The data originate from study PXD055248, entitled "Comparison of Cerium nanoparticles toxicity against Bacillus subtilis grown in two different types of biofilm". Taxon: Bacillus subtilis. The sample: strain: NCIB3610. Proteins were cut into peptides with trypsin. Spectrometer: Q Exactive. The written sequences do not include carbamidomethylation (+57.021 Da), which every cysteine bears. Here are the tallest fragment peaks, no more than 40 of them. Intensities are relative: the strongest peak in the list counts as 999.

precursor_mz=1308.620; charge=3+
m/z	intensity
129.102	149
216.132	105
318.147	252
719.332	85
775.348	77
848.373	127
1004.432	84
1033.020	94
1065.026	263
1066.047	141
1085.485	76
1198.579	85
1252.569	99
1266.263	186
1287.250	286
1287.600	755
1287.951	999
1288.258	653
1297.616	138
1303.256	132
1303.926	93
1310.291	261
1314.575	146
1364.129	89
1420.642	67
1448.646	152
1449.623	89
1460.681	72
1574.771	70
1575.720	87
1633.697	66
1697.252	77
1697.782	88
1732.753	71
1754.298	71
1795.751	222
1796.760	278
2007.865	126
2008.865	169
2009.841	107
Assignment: GIM[Oxidation]VDKDFYLVYIQSKPDPYSPGLAM[Oxidation]DETGQNSGR
Probability correct: 90%
PTMs: oxidation on M3 and oxidation on M26
Molecular formula: C172H263N43O58S2
Backbone bonds with an ion: 12 of 34
Species: Bacillus subtilis
Peak annotations:
b3: 318.15
y7: 719.33
b7: 775.35
y8: 848.37
y19++: 1004.43
b18++: 1065.03
b9: 1085.49
b10: 1198.58
b11: 1297.62
y14: 1448.65
b12: 1460.68
y31++: 1754.30
y17: 1795.75
y17 iso1: 1796.76
y19: 2007.87
y19 iso1: 2008.87